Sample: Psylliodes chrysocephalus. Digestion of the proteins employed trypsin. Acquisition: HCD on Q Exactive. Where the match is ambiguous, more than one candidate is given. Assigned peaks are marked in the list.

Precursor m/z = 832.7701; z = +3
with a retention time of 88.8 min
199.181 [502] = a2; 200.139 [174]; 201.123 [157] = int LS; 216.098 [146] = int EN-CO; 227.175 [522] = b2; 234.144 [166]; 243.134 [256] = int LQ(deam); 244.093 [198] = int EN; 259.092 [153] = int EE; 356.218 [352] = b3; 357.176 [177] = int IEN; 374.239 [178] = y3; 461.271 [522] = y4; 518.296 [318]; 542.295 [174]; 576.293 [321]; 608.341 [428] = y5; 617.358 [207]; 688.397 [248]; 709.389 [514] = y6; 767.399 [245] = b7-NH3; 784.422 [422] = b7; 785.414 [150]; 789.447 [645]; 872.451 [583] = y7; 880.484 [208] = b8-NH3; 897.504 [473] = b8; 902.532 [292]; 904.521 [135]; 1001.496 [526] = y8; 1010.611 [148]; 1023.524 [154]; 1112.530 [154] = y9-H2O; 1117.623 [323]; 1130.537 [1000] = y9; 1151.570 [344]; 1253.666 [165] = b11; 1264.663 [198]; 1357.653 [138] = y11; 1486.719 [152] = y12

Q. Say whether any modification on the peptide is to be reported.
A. Yes, specifically deamidation on Q3.

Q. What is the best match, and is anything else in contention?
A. ILQ(deam)LSNNLIENIEEYTFSNLK
Certainty: 98%

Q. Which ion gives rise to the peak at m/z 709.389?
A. Assignment for m/z 709.389: y6, i.e. the last 6 residues (TFSNLK), charge 1+.